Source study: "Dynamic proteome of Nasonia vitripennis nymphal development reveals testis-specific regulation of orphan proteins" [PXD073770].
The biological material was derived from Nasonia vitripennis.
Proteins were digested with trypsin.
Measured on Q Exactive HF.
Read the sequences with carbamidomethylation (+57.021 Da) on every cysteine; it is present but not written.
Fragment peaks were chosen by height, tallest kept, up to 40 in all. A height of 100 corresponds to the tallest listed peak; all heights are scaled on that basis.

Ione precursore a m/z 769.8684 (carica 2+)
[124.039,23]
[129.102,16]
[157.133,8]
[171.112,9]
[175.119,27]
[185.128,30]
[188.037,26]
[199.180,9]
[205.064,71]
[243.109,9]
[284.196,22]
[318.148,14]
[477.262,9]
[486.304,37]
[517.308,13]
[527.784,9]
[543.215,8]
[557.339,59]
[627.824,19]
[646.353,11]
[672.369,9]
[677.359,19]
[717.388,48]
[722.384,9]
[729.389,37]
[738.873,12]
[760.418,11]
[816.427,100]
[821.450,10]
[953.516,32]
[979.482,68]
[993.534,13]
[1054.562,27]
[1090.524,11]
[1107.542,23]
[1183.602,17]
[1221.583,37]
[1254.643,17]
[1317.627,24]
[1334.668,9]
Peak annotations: 175.119 (y1 +R); 486.304 (y4 +PTL); 557.339 (y5 +A); 672.369 (y6 +D); 729.389 (y7 +G); 816.427 (y8 +S); 979.482 (y9 +Y); 1107.542 (y10 +Q); 1221.583 (y11 +N); 1334.668 (y12 +I); 205.064 (b2 +GM[Oxidation]); 318.148 (b3 +I); 1090.524 (y10-17); 243.109 (internal-NQ)
First choice: GM[Oxidation]INQYSGDAPTLR, probability 99%
PTMs: oxidation on M2
Formula: C64H103N19O23S
Mass error: +1.8 ppm
Bond coverage: 10 of 13
Precursor neutral mass: 1537.722 Da
Order not fixed by the main ion series: G1-M2, P11-L13
Likely also present: LAVAETHVAELTQR/2 at m/z 769.43, with 185.128 (b2); 284.196 (b3); 517.308 (y4); 646.353 (y5); 717.388 (y6); 722.384 (b7); 821.450 (b8); 953.516 (y8); 1054.562 (y9); 1183.602 (y10); 1254.643 (y11)